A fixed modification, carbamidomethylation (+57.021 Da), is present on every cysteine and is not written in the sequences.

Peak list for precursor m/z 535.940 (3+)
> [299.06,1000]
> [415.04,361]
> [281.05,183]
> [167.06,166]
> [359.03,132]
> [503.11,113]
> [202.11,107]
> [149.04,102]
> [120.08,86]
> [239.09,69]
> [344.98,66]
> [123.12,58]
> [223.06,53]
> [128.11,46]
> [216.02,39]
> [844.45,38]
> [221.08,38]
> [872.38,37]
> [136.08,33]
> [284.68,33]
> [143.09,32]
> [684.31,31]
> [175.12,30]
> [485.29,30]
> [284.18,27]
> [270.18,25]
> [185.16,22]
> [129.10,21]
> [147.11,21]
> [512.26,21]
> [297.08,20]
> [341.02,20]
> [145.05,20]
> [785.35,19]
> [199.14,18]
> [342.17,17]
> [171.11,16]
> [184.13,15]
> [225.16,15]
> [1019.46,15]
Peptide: LGVLGFFSTGDEHAR (prob. 0.90)
Modifications: none
Elemental formula: C72H108N20O22
Intensity explained: 9%
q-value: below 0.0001
Protein match: Carboxylic ester hydrolase (Ces2g, E9PV38)
Residues the ladder does not order: L1-G2, L4-F6, G10-D11, E12-A14
Interpreted peaks: 120.08 = immonium F; 171.11 = b2; 175.12 = y1; 270.18 = b3; 512.26 = y4; 684.31 = y6; 785.35 = y7; 872.38 = y8; 1019.46 = y9

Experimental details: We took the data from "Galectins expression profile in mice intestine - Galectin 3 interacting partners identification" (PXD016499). The sample originates from Mus musculus. Sample details: strain: C57BL/6; material: jejunum enterocytes. enzyme=trypsin. Spectra were acquired by HCD fragmentation.